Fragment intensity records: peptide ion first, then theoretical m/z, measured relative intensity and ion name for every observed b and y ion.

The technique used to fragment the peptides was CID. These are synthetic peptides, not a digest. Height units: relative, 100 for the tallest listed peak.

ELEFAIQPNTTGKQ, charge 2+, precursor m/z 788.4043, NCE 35
332.193 6 y3
372.177 2 b3
433.241 6 y4
519.245 2 b4
529.285 1 y10^2+
534.288 4 y5
590.282 13 b5
602.820 4 y11^2+
648.331 1 y6
667.341 8 y12^2+
703.366 31 b6
715.370 5 b13^2+
723.883 1 y13^2+
745.384 100 y7
831.425 30 b7
873.442 30 y8
986.527 18 y9
1042.520 2 b9
1057.564 13 y10
1143.568 7 b10
1204.632 9 y11
1244.616 8 b11
1301.637 1 b12
1333.675 2 y12
1429.732 6 b13

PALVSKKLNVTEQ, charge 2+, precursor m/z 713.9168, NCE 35
276.119 4 y2
282.181 27 b3
377.167 11 y3
381.250 22 b4
468.282 14 b5
476.235 6 y4
525.837 7 b10^2+
573.330 11 y10^2+
576.361 12 b11^2+
590.278 19 y5
596.377 12 b6
629.872 43 y11^2+
640.882 100 b12^2+
665.390 12 y12^2+
703.362 3 y6
724.472 8 b7
831.457 20 y7
837.556 28 b8
951.599 14 b9
959.552 15 y8
1046.584 50 y9
1050.667 41 b10
1145.652 16 y10
1151.715 21 b11
1258.737 4 y11
1280.757 17 b12

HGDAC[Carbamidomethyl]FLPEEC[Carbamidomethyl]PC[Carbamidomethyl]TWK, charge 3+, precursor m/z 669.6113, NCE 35
333.192 3 y2
344.629 4 b6^2+
346.165 3 y5^2+
401.171 17 b7^2+
426.181 5 y6^2+
434.240 3 y3
449.697 3 b8^2+
490.702 4 y7^2+
514.219 2 b9^2+
541.182 5 b5
555.223 1 y8^2+
578.740 14 b10^2+
603.750 100 y9^2+
658.755 11 b11^2+
660.292 21 y10^2+
688.251 24 b6
691.323 14 y5
787.297 4 b13^2+
801.335 58 b7
837.821 7 b14^2+
851.354 12 y6
930.861 5 b15^2+
980.396 4 y7
1027.430 2 b9
1156.473 2 b10
1206.492 22 y9
1316.503 2 b11

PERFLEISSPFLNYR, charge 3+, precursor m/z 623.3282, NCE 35
338.182 3 y2
356.692 1 y5^2+
383.204 1 b3
386.703 13 b6^2+
405.219 97 y6^2+
443.245 26 b7^2+
448.735 29 y7^2+
452.225 12 y3
486.761 21 b8^2+
492.251 4 y8^2+
530.272 39 b4
548.793 2 y9^2+
565.309 18 y4
578.803 3 b10^2+
613.314 3 y10^2+
643.356 6 b5
652.338 6 b11^2+
669.856 1 y11^2+
708.880 8 b12^2+
712.378 14 y5
765.901 4 b13^2+
772.399 17 b6
809.430 100 y6
885.483 16 b7
896.462 19 y7
972.515 13 b8
983.495 14 y8
1059.547 26 b9
1096.579 2 y9

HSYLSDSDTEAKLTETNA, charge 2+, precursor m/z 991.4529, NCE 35
305.146 4 y3
388.162 17 b3
434.188 2 y4
488.751 2 y9^2+
501.246 23 b4
503.709 1 b9^2+
535.236 9 y5
539.275 4 y10^2+
588.278 14 b5
640.304 3 y12^2+
648.320 15 y6
667.797 3 b12^2+
697.818 4 y13^2+
703.305 24 b6
724.339 8 b13^2+
741.334 7 y14^2+
774.862 4 b14^2+
776.415 23 y7
790.337 13 b7
839.384 55 b15^2+
847.452 29 y8
889.908 40 b16^2+
905.364 31 b8
922.923 2 y17^2+
946.929 100 b17^2+
976.495 9 y9
1006.411 13 b9
1077.542 46 y10
1135.454 46 b10
1192.569 15 y11
1206.491 62 b11
1279.601 35 y12
1334.586 26 b12
1394.628 41 y13
1447.670 42 b13
1481.660 81 y14
1548.718 26 b14
1594.744 25 y15
1677.760 26 b15
1778.808 4 b16

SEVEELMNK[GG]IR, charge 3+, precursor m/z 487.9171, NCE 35
175.119 2 y1
217.082 13 b2
288.203 6 y2
316.150 2 b3
322.696 2 y4^2+
388.216 5 y5^2+
445.193 4 b4
509.279 2 y7^2+
530.341 2 y3
574.235 10 b5
587.774 1 b9^2+
623.335 100 y9^2+
644.384 6 y4
687.320 3 b6
687.856 3 y10^2+
775.424 2 y5

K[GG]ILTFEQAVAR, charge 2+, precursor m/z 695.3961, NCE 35
246.156 5 y2
337.185 2 y6^2+
345.224 4 y3
356.229 21 b2
359.218 1 b5^2+
410.719 4 y7^2+
416.262 7 y4
423.740 11 b6^2+
461.243 2 y8^2+
469.313 38 b3
487.769 2 b7^2+
517.785 8 y9^2+
523.287 2 b8^2+
544.320 10 y5
570.361 12 b4
572.822 6 b9^2+
574.327 9 y10^2+
608.340 5 b10^2+
673.363 39 y6
717.429 10 b5
820.431 25 y7
846.472 9 b6
921.479 71 y8
974.531 4 b7
1034.563 100 y9
1045.568 6 b8
1144.636 10 b9
1147.647 6 y10
1215.673 7 b10

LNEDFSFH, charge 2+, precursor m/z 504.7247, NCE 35
156.077 5 y1
228.134 43 b2
303.145 8 y2
357.177 17 b3
390.177 41 y3
391.161 9 y6^2+
448.183 12 y7^2+
472.204 12 b4
537.246 48 y4
619.272 8 b5
652.273 44 y5
706.304 1 b6
781.315 100 y6
853.373 1 b7
895.358 20 y7

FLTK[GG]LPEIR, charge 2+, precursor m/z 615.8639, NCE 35
175.119 4 y1
257.653 4 y4^2+
261.160 16 b2
288.203 39 y2
314.195 5 y5^2+
359.218 5 b5^2+
362.207 4 b3
407.745 2 b6^2+
417.246 6 y3
435.264 6 y6^2+
472.266 6 b7^2+
485.788 88 y7^2+
514.298 100 y4
542.330 9 y8^2+
604.345 37 b4
627.382 27 y5
717.429 56 b5
869.520 14 y6
943.525 20 b7
970.568 25 y7
1056.609 8 b8
1083.652 5 y8

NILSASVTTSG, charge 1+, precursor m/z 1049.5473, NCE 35
341.218 5 b3
428.250 5 b4
464.235 3 y5
499.287 3 b5
551.267 8 y6
586.320 10 b6
622.304 8 y7
685.388 41 b7
709.336 15 y8
786.436 44 b8
822.420 12 y9
887.483 29 b9
935.504 2 y10
974.515 100 b10